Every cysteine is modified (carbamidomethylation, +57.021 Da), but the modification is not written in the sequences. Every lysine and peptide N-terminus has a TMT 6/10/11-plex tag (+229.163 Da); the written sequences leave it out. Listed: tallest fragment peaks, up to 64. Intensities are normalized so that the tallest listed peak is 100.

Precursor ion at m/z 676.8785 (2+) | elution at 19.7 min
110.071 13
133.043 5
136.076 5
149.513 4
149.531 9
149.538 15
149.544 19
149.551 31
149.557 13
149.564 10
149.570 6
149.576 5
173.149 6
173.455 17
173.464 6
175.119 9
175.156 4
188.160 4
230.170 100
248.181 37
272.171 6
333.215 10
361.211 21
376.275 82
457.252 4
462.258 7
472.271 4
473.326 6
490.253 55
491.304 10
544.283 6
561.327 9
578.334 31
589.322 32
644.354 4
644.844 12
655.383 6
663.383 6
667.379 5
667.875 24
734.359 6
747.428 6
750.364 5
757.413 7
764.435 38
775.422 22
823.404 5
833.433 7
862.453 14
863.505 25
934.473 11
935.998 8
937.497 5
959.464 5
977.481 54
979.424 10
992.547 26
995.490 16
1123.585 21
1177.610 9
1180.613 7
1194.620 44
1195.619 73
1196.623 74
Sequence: MEVSVSDK (confidence 99%)
Mods: only the fixed ones | Elemental formula: C52[13C]8H103N11[15N]2O19S | Calculated monoisotopic mass: 1351.7423 Da | Precursor error: +0.1 ppm | Cleavages seen: 6 of 7 | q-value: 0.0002 | Protein: N-acylneuraminate cytidylyltransferase (CMAS, Q8NFW8) | Residues: 343-350 | Precursor neutral mass: 1351.742 Da
Marked peaks: whole tag at 230.170 | y1 at 376.275 | b2 at 490.253 | b7 at 977.481 | y5 at 764.435 | b3 at 589.322 | y3 at 578.334 | y7 at 992.547 | y6 at 863.505 | p-H2O++ at 667.875 | b5 at 775.422 | b1 at 361.211 | b6 at 862.453 | a1 at 333.215 | y2 at 491.304 | a3 at 561.327 | a2 at 462.258 | b5-H2O at 757.413 | a5 at 747.428 | b7-H2O at 959.464

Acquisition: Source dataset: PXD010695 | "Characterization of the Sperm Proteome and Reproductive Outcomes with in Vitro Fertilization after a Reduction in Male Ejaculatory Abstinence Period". In terms of species, the sample is from Homo sapiens. The sample: material: sperm from semen; clinical group: normal. Enzyme: trypsin. Instrument: Orbitrap Fusion, HCD.